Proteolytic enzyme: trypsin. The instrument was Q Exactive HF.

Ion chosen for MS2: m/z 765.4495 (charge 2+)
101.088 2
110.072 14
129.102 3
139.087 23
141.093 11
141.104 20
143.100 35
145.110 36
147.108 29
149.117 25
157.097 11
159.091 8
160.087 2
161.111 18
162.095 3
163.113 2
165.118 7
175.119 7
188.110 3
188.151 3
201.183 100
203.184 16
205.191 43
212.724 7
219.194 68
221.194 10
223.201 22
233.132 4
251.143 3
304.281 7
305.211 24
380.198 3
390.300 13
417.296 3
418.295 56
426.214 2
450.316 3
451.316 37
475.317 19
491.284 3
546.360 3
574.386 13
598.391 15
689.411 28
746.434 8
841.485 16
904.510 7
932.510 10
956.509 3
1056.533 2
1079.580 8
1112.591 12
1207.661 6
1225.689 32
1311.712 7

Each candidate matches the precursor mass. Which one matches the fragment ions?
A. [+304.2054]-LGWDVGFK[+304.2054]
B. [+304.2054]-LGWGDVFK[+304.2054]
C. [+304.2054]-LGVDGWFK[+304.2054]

It's C: [+304.2054]-LGVDGWFK[+304.2054]. Ion matches (b and y): 7 for A, 7 for B and 12 for C.

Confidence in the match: firm
Assigned peaks: 159.09 = imm W, 305.21 = whole tag, 390.30 = a1, 418.30 = b1, 451.32 = y1, 475.32 = b2, 574.39 = b3, 598.39 = y2, 689.41 = b4, 746.43 = b5, 841.49 = y4, 932.51 = b6, 956.51 = y5, 1079.58 = b7, 1112.59 = y7